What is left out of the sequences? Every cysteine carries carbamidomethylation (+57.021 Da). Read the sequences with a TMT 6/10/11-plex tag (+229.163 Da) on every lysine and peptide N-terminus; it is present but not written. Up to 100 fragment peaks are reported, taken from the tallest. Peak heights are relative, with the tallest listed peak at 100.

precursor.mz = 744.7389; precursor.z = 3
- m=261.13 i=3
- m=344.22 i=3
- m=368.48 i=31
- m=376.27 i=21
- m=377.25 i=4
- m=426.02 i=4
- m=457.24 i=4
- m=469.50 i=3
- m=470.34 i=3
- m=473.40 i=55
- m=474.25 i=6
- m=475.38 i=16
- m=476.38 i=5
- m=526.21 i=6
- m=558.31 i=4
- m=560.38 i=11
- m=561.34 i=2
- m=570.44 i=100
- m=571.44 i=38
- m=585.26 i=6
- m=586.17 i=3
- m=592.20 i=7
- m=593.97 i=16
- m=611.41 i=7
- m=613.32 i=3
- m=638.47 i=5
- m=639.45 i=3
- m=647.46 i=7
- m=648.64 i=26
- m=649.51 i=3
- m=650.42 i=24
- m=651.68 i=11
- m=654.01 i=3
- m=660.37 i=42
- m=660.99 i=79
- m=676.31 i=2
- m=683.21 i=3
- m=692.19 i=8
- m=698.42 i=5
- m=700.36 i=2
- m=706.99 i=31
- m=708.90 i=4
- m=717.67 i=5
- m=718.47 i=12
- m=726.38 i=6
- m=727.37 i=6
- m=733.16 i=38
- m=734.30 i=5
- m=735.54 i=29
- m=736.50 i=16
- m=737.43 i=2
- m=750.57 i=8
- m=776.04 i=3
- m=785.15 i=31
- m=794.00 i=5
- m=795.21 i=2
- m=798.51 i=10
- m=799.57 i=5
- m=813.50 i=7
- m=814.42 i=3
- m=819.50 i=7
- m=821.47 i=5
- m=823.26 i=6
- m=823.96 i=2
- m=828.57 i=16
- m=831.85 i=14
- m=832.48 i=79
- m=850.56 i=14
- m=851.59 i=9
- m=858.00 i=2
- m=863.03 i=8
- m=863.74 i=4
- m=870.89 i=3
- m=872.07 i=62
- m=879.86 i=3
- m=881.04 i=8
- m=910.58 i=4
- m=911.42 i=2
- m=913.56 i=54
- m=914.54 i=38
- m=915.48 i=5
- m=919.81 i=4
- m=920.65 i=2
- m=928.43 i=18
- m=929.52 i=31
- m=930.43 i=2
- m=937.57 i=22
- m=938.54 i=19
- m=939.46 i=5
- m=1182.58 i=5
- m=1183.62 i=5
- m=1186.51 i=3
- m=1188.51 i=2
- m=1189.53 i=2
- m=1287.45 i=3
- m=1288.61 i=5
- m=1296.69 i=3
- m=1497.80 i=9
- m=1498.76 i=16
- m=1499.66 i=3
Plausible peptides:
1) NLIPMDPN[Deamidated]GLSDPYVK - probable, 95%
Modifications: deamidation on N8
Calculated mass: 2231.1914 Da
Error: +1.6 ppm
Explained intensity: 42%
Backbone bonds with an ion: 11 of 15
Observed mass: 2231.195 Da
Fragment matches: 344.22 b1; 368.48 y4^2; 376.27 y1; 377.25 y1 iso1; 475.38 y2; 476.38 y2 iso1; 570.44 b3; 571.44 b3 iso1; 638.47 y3; 648.64 b10^2; 650.42 b4-NH3; 651.68 y10-H2O^2; 660.37 y10^2; 735.54 y4; 736.50 y4 iso1; 798.51 b5; 799.57 b5 iso1; 831.85 y13^2; 850.56 y5; 851.59 y5 iso1; 913.56 b6; 914.54 b6 iso1; 937.57 y6; 1182.58 b9; 1497.80 b12

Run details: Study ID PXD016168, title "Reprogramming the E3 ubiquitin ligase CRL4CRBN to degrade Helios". The sample originates from Homo sapiens. Sample details: run type: fraction series; strain: Jurkat; material: cells; health: T-cell acute lymphoblastic leukemia cell line; time: 4 hours; tmt channels: vehicle (DMSO) x3, ALV1 1 µM, ALV2 1 µM; fraction: 22. The proteins were cleaved with trypsin. The instrument was Orbitrap Fusion Lumos, and the fragmentation method was CID. Fragments were measured at unit resolution, so match them within 0.5 m/z.